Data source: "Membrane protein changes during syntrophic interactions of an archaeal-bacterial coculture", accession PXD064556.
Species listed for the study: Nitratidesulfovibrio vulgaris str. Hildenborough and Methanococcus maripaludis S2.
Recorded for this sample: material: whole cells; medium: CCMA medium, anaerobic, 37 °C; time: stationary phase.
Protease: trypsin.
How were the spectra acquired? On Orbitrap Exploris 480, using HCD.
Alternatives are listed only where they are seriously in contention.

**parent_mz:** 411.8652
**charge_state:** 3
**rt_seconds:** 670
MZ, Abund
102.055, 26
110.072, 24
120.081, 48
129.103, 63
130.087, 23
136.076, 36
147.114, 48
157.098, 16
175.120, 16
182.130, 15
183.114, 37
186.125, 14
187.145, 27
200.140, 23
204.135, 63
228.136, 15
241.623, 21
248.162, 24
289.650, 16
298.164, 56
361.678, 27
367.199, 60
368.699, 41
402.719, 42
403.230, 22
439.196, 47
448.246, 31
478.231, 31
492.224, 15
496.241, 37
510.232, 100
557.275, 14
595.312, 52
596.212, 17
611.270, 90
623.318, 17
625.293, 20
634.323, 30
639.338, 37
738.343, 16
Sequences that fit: {"ATHEALDEYGK": "confident"}
Elemental formula: C53H80N14O20; Calculated mass: 1232.5673 Da; Backbone bonds with an ion: 7 of 10; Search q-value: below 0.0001; Protein match: Lon protease (lon, Q72CE6); Location: 145-155
What each peak is: 102.055 (imm E) | 110.072 (imm H) | 129.103 (y1-H2O) | 130.087 (y1-NH3) | 136.076 (imm Y) | 147.114 (y1) | 186.125 (y2-H2O) | 204.135 (y2) | 367.199 (y3) | 439.196 (b4) | 478.231 (y4-H2O) | 492.224 (b5-H2O) | 496.241 (y4) | 510.232 (b5) | 611.270 (y5) | 623.318 (b6) | 738.343 (b7)